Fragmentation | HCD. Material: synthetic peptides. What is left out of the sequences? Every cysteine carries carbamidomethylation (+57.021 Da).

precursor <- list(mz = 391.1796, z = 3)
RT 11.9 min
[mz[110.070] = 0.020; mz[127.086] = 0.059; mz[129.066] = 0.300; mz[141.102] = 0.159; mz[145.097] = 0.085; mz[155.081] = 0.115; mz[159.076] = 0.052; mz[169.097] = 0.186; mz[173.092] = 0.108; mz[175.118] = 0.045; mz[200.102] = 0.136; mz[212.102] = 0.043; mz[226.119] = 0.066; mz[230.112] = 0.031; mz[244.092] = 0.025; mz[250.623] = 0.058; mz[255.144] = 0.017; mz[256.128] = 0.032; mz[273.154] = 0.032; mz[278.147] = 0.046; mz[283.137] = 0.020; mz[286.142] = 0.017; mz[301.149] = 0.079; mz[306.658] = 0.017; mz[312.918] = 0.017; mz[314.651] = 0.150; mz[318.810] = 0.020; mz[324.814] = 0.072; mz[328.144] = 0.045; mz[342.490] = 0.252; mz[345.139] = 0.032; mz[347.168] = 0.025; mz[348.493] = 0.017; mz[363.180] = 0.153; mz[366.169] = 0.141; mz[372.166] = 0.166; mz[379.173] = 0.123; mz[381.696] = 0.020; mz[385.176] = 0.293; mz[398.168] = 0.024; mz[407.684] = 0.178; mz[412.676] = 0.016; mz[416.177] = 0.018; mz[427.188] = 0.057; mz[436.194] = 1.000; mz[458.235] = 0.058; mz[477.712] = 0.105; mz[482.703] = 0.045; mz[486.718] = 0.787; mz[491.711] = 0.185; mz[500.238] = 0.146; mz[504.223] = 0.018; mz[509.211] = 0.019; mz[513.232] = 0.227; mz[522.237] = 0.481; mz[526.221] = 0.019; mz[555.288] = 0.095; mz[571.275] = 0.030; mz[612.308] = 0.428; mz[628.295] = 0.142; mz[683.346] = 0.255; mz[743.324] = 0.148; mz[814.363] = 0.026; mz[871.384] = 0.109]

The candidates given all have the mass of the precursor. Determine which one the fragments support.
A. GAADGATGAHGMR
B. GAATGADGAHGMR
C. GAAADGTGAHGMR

B. b and y ions that find a matching peak: 12 for A, 19 for B and 12 for C.

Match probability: 99%
Fragment ions: y1 at 175.118, y3 at 363.180, y4 at 500.238, y4++ at 250.623, y5 at 571.275, y5++ at 286.142, y6 at 628.295, y6++ at 314.651, y7 at 743.324, y7++ at 372.166, y8 at 814.363, y8++ at 407.684, y9 at 871.384, y9++ at 436.194, y10++ at 486.718, y10+++ at 324.814, y11++ at 522.237, y11+++ at 348.493, b2 at 129.066, b3 at 200.102, b4 at 301.149, y9-H2O++ at 427.188, y10-H2O++ at 477.712, y11-H2O++ at 513.232, b4-H2O at 283.137, b7-H2O at 526.221, a4 at 273.154, precursor-H2O+++ at 385.176, internal AT-CO at 145.097, internal AT-H2O at 155.081, internal TG at 159.076, internal AT at 173.092, internal ATG-H2O at 212.102, internal ATG at 230.112, internal GAD at 244.092, internal TGAD at 345.139, H immonium at 110.070